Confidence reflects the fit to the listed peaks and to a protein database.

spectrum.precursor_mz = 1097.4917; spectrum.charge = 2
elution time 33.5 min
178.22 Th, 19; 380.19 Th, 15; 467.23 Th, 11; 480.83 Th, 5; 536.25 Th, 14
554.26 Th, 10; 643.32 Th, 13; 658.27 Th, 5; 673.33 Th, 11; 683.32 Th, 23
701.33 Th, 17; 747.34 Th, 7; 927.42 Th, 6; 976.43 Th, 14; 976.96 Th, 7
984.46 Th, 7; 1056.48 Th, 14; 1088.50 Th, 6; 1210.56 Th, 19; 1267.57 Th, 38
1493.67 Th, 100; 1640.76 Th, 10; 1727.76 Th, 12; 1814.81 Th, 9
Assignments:
ion	m/z
y6	643.32
y11	1056.48
y13	1210.56
y14	1267.57
y16	1493.67
y16 2+	747.34
y17	1640.76
y18	1727.76
y19	1814.81
y20 2+	976.43
b3	380.19
b4	467.23
b5	554.26
b6	701.33
b8	927.42
b5-H2O	536.25
b6-H2O	683.32
a6	673.33
precursor-H2O 2+	1088.50
ID: LEHSSFPEGPGPGSGDEANGPR (prob. 0.90)
Modifications: none | Theoretical neutral mass: 2192.9723 Da | Precursor error: -1.6 ppm | Matched intensity: 89% | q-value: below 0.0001 | Protein match: Spectrin beta chain, non-erythrocytic 2 (SPTBN2, O15020) | Protein positions: 2158-2179 | Observed mass: 2192.969 Da | Order taken from the database: L1-E2, P7-E8, P10-G11, P12-D16, E17-R22

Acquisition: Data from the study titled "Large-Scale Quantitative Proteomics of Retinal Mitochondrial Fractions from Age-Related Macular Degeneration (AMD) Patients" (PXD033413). Sample species: Homo sapiens. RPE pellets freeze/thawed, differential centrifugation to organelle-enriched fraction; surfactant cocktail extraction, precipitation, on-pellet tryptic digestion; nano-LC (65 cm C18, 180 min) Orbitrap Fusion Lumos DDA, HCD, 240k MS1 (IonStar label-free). Conditions of this sample: material: retinal pigment epithelium, organelle-enriched fraction; clinical group: early AMD (Minnesota Grading System stage 2). The enzyme used for digestion was trypsin. Instrument: Orbitrap Fusion Lumos.